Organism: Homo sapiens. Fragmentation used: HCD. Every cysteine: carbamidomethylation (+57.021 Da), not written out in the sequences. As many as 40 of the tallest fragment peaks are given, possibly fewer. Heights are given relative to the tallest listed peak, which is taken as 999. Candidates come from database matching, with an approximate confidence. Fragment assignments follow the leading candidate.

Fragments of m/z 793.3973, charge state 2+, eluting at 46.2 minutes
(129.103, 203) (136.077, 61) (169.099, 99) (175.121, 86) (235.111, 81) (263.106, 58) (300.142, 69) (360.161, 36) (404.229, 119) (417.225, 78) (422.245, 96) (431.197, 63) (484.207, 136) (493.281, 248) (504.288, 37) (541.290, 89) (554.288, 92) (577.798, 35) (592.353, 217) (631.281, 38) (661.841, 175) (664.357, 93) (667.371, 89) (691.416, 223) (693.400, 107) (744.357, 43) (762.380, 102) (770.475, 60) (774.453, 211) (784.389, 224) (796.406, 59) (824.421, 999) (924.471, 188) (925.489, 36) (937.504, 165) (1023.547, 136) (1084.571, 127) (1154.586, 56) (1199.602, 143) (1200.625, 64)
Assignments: 175.121 [y1 +R], 404.229 [y4 +AAS], 541.290 [y5 +H], 824.421 [y7 +PW], 937.504 [y8 +L], 1084.571 [y9 +F], 1199.602 [y10 +D], 664.357 [y11++ +K], 762.380 [b6], 484.207 [b4-H2O], 631.281 [b5-H2O], 744.357 [b6-H2O], 784.389 [precursor-H2O++], 235.111 [int. DF-CO], 263.106 [int. DF], 504.288 [int. KDFL]
Possible peptides:
1. EEKDFLPWHAASR, probability 0.99
Modifications: none | Chemical formula: C72H104N20O21 | Monoisotopic mass: 1584.7685 Da | Error: +7.3 ppm | Bonds covered: 8 of 12 | Taxon: Homo sapiens | Observed mass: 1584.780 Da